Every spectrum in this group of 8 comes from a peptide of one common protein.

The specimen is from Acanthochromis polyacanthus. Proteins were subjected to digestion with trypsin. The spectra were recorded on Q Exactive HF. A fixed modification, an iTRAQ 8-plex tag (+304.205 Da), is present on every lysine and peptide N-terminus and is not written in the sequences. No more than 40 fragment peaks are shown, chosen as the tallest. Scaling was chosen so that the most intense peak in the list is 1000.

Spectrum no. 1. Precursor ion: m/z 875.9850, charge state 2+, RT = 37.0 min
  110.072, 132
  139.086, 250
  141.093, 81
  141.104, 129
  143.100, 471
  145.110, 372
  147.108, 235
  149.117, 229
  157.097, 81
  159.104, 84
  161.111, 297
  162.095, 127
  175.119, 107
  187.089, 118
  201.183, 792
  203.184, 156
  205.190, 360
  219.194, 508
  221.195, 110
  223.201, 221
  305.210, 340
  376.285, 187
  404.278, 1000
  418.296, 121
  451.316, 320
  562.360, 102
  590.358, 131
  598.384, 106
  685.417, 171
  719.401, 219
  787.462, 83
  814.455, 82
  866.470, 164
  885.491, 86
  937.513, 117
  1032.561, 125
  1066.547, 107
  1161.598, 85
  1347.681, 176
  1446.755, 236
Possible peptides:
- VWEFAESFK - secure
Assigned peaks: 305.21: cleaved tag; 376.29: a1; 404.28: b1; 451.32: y1; 562.36: a2; 590.36: b2; 598.38: y2; 685.42: y3; 719.40: b3; 814.46: y4; 866.47: b4; 885.49: y5; 937.51: b5; 1032.56: y6; 1066.55: b6; 1161.60: y7; 1347.68: y8

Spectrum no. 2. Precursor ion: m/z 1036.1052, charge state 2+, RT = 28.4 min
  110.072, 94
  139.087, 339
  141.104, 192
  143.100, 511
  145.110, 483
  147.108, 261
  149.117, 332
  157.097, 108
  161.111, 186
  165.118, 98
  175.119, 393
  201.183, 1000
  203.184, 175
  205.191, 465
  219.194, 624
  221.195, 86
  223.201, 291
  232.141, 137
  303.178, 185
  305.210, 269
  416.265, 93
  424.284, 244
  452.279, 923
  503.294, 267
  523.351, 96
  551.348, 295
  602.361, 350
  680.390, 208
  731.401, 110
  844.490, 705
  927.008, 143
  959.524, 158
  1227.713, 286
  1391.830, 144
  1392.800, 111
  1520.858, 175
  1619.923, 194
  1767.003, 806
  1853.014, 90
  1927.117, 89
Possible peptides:
- FVEKDLEVSLAGR - secure
Assigned peaks: 175.12: y1; 232.14: y2; 303.18: y3; 305.21: cleaved tag; 416.27: y4; 424.28: a1; 452.28: b1; 503.29: y5; 523.35: a2; 551.35: b2; 602.36: y6; 680.39: b3; 731.40: y7; 844.49: y8; 959.52: y9; 1227.71: b5; 1391.83: y10; 1520.86: y11; 1619.92: y12

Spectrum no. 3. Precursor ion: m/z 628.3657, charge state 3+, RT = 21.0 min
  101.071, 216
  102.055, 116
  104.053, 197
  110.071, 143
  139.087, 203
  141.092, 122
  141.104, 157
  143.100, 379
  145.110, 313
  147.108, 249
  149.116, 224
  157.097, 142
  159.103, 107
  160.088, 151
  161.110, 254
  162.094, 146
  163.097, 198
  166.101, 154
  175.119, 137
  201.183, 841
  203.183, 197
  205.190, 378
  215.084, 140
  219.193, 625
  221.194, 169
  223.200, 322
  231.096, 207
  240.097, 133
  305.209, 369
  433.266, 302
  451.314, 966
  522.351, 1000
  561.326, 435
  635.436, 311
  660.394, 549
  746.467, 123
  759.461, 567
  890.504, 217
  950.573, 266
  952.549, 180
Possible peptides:
- QQVVMTEQLAK - secure
Assigned peaks: 101.07: imm. Q; 102.06: imm. E; 104.05: imm. M; 305.21: cleaved tag; 433.27: b1; 451.31: y1; 522.35: y2; 561.33: b2; 635.44: y3; 660.39: b3; 746.47: y4-NH3; 759.46: b4; 890.50: b5

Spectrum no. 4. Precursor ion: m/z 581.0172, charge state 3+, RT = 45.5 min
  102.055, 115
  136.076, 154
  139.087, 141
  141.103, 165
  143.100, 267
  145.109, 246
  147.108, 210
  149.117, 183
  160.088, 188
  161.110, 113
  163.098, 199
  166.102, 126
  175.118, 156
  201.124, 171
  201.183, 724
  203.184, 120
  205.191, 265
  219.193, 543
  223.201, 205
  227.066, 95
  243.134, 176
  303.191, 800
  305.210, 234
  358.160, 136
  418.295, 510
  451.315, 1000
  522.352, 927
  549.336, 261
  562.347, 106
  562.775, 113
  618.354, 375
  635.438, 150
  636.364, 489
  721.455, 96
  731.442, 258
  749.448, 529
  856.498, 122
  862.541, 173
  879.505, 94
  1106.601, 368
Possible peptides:
- LMSLLEDLAK - secure
Assigned peaks: 102.06: imm. E; 201.12: internal SL; 243.13: internal LE; 305.21: cleaved tag; 358.16: internal LED; 418.30: b1; 451.32: y1; 522.35: y2; 549.34: b2; 618.35: b3-H2O; 635.44: y3; 636.36: b3; 721.46: a4; 731.44: b4-H2O; 749.45: b4; 862.54: b5; 879.51: y5; 1106.60: b7

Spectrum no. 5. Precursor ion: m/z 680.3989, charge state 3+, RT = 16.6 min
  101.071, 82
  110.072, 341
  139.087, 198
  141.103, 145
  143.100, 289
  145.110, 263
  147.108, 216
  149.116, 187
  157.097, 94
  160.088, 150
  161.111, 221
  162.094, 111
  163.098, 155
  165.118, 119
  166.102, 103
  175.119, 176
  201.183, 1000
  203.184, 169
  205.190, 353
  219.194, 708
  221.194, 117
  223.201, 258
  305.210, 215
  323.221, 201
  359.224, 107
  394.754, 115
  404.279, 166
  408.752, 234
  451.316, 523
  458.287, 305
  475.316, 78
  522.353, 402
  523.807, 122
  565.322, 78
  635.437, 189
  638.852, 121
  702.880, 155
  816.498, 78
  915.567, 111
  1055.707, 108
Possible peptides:
- RQQVVMTEQLAK - secure
Assigned peaks: 101.07: imm. Q; 305.21: cleaved tag; 408.75: b4^2; 451.32: y1; 458.29: b5^2; 522.35: y2; 523.81: b6^2; 565.32: b7-H2O^2; 635.44: y3; 638.85: b8^2; 702.88: b9^2; 816.50: b4; 915.57: b5

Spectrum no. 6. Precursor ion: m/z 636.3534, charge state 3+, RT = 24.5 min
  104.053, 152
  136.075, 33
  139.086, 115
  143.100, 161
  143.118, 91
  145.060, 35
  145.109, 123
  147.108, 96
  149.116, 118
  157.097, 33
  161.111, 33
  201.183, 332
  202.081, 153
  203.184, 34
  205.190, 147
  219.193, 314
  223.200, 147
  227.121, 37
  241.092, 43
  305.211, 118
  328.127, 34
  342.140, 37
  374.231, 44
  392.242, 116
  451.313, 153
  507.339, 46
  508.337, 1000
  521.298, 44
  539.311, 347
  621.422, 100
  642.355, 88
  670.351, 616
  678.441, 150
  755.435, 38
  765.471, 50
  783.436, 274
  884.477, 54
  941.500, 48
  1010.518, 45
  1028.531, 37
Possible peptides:
- SFMITGSNSGIGK - secure
Assigned peaks: 104.05: imm. M; 145.06: internal GS; 202.08: internal SN; 305.21: cleaved tag; 374.23: y5-H2O^2; 392.24: b1; 451.31: y1; 508.34: y2; 521.30: b2-H2O; 539.31: b2; 621.42: y3; 642.36: a3; 670.35: b3; 678.44: y4; 755.44: a4; 765.47: y5; 783.44: b4; 884.48: b5; 941.50: b6; 1010.52: b7-H2O; 1028.53: b7

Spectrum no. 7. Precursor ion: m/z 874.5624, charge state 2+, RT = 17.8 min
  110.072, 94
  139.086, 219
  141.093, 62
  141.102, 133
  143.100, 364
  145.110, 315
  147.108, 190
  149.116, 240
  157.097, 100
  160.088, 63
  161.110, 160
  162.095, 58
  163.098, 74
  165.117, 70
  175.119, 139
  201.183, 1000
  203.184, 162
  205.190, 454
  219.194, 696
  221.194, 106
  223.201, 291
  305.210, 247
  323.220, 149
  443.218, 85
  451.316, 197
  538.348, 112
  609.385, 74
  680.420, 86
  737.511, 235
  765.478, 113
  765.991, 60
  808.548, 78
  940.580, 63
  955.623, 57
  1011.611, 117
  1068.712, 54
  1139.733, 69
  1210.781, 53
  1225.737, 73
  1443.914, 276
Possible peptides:
- KAFLAASK - secure
Assigned peaks: 305.21: cleaved tag; 451.32: y1; 538.35: y2; 609.39: y3; 680.42: y4; 737.51: b1; 808.55: b2; 940.58: y6; 955.62: b3; 1011.61: y7; 1068.71: b4; 1139.73: b5; 1210.78: b6

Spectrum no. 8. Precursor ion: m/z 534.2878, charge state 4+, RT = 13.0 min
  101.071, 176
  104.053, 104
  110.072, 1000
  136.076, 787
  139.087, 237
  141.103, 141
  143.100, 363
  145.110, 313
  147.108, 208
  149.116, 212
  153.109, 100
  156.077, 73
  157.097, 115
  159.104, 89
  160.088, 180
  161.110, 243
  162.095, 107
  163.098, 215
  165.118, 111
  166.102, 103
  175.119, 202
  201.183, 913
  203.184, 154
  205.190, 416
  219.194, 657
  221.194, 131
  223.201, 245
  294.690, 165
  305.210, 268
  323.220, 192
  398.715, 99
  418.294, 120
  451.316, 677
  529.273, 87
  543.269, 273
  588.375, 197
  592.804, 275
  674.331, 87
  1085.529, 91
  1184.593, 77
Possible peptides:
- GRYDGTMVYAQHK - secure
Assigned peaks: 101.07: imm. Q; 104.05: imm. M; 110.07: imm. H; 136.08: imm. Y; 294.69: y2^2; 305.21: cleaved tag; 398.72: b4^2; 451.32: y1; 543.27: b7^2; 588.38: y2; 592.80: b8^2; 674.33: b9^2; 1085.53: b7; 1184.59: b8

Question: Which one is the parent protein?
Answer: Dehydrogenase/reductase 12-like a (A0A3Q1EZH8).

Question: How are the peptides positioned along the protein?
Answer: KAFLAASK (20-27), FVEKDLEVSLAGR (29-41), SFMITGSNSGIGK (42-54), VWEFAESFK (106-114), GRYDGTMVYAQHK (194-206), RQQVVMTEQLAK (207-218), QQVVMTEQLAK (208-218), LMSLLEDLAK (306-315).

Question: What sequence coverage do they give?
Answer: Of 320 residues, they cover 78 (24%).